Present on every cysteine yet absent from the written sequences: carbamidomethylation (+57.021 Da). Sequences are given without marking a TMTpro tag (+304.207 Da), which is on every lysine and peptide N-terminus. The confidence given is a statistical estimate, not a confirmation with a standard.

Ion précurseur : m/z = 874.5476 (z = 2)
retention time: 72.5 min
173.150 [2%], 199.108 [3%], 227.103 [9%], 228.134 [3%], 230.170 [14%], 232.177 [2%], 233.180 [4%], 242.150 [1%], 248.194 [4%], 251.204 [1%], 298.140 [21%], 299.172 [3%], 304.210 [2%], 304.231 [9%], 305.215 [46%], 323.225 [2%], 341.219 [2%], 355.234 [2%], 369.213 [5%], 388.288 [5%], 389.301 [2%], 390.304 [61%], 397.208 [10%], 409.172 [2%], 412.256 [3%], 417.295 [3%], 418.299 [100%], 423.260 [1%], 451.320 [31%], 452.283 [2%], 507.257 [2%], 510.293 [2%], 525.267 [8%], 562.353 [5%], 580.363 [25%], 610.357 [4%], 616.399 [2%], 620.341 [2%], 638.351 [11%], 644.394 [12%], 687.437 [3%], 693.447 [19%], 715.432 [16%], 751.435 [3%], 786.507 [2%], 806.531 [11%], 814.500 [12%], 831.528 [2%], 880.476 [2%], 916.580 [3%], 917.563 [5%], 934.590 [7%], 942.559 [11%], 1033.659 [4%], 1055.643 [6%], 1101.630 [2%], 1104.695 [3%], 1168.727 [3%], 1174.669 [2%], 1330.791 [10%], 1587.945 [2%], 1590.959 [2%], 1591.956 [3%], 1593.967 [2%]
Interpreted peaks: 451.320 (y1); 580.363 (y2); 693.447 (y3); 806.531 (y4); 934.590 (y5); 1033.659 (y6); 1104.695 (y7); 1330.791 (y9); 418.299 (b1); 644.394 (b3); 715.432 (b4); 814.500 (b5); 942.559 (b6); 1055.643 (b7); 1168.727 (b8); 562.353 (y2-18); 916.580 (y5-18); 917.563 (y5-17); 390.304 (a1); 616.399 (a3); 687.437 (a4); 786.507 (a5); 199.108 (internal-PE-28); 227.103 (internal-PE); 228.134 (internal-VQ); 242.150 (internal-QL); 298.140 (internal-PEA); 299.172 (internal-AVQ); 341.219 (internal-VQL); 355.234 (internal-QLI); 397.208 (internal-PEAV); 412.256 (internal-AVQL); 525.267 (internal-PEAVQ); 638.351 (internal-PEAVQL); 305.215 (intact tag)
Putative peptide: LPEAVQLIEK
Confidence: 0.99
Chemical formula: C68[13C]14H140N14[15N]4O22 | Order taken from the database: P2-E3

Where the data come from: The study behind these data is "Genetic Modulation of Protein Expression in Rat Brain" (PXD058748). The sample derives from Rattus norvegicus. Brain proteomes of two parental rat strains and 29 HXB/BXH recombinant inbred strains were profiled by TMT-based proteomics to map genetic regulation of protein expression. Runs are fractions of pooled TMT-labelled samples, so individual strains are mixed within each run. Conditions of this sample: material: whole brain. The digesting enzyme was trypsin. Setup: Orbitrap Fusion, HCD.